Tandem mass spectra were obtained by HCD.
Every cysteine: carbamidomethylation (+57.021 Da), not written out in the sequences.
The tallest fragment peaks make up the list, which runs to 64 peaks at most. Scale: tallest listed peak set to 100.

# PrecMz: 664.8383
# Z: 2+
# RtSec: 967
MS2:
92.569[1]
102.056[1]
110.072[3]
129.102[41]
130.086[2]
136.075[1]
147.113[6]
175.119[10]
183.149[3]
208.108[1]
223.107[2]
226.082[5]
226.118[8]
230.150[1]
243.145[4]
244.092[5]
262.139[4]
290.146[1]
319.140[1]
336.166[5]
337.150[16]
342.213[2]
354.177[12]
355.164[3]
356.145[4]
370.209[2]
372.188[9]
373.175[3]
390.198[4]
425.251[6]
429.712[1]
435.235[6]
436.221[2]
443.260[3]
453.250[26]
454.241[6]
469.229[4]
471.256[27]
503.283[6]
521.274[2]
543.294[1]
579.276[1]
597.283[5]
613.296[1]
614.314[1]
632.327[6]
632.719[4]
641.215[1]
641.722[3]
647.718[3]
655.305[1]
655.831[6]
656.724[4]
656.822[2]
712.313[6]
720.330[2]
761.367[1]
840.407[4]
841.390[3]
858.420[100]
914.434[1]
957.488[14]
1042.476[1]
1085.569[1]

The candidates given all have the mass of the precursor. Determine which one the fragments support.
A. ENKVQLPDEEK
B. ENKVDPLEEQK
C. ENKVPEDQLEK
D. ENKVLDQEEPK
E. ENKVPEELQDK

Choice E, ENKVPEELQDK.

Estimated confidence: 99%
Peak annotations:
147.11: y1+
262.14: y2+
390.20: y3+
503.28: y4+
632.33: y5+
761.37: y6+
858.42: y7+
429.71: y7++
957.49: y8+
543.29: y9++
244.09: b2+
372.19: b3+
471.26: b4+
129.10: y1-H2O+
130.09: y1-NH3+
373.18: y3-NH3+
614.31: y5-H2O+
840.41: y7-H2O+
841.39: y7-NH3+
226.08: b2-H2O+
354.18: b3-H2O+
355.16: b3-NH3+
453.25: b4-H2O+
102.06: a1+
443.26: a4+
655.83: parent-H2O++
243.15: int(NK)
342.21: int(NKV)
356.15: int(PEE)
469.23: int(PEEL)
597.28: int(PEELQ)
712.31: int(PEELQD)